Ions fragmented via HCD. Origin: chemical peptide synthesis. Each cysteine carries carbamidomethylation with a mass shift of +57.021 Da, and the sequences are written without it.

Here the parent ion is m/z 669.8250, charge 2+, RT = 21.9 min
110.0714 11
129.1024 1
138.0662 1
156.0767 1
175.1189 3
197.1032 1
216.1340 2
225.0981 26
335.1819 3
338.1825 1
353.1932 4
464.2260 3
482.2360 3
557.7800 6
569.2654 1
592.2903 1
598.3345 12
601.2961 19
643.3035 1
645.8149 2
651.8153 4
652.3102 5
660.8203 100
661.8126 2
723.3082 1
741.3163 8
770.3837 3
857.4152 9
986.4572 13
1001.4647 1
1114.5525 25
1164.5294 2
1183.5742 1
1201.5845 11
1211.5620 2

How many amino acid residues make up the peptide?
Residues: 11.

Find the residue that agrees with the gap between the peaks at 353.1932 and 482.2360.
Subtraction gives 129.0428, which matches the residue mass of glutamate (E) (129.0426).

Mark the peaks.
175.1189 y1
338.1825 y2
598.3345 y4
770.3837 y6
857.4152 y7
986.4572 y8
1114.5525 y9
557.7800 y9 2+
1201.5845 y10
601.2961 y10 2+
225.0981 b2
353.1932 b3
482.2360 b4
569.2654 b5
741.3163 b7
1001.4647 b9
1164.5294 b10
1183.5742 y10-H2O
592.2903 y10-H2O 2+
335.1819 b3-H2O
464.2260 b4-H2O
723.3082 b7-H2O
197.1032 a2
660.8203 p-H2O 2+
216.1340 internal SK
110.0714 Imm-H

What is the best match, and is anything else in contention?
HSKESGDFLYR (prob. 99%)

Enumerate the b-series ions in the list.
b2, b3, b4, b5, b7, b9 and b10.